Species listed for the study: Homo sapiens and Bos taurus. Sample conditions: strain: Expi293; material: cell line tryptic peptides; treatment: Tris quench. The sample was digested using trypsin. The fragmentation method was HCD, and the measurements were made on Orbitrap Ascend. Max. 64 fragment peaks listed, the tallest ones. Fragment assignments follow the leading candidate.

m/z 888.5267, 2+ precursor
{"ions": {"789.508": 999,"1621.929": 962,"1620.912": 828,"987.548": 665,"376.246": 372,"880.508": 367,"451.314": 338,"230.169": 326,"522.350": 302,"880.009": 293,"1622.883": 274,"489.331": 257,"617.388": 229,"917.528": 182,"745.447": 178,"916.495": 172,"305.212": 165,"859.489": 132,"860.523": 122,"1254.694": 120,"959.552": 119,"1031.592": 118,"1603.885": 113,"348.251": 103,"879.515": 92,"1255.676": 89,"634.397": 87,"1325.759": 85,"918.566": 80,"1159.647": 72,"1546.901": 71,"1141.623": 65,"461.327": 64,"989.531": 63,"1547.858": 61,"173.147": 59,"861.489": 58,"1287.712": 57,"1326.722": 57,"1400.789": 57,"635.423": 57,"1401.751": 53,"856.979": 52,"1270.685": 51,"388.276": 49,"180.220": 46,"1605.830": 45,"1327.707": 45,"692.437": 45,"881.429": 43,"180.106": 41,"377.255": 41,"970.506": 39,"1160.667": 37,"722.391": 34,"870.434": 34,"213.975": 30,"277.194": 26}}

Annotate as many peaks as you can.
451.31 y(1), 522.35 y(2), 635.42 y(3), 789.51 y(5), 1031.59 y(8), 1159.65 y(9), 1287.71 y(10), 1400.79 y(11), 376.25 b(1), 489.33 b(2), 617.39 b(3), 745.45 b(4), 859.49 b(5), 916.50 b(6), 987.55 b(7), 1141.62 b(9), 1254.69 b(10), 1325.76 b(11), 1270.69 y(10)-NH3, 970.51 b(7)-NH3, 348.25 a(1), 461.33 a(2), 959.55 a(7), 879.52 precursor-H2O^2, 880.01 precursor-NH3^2, 305.21 tag ion, 880.51 precursor-NH3^2+i

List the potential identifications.
[TMTpro]-ALQQNGAPGIAK[TMTpro]
Certainty: firm, 99%

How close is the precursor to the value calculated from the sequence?
The calculated m/z is 888.5348, so the error is -9.1 ppm.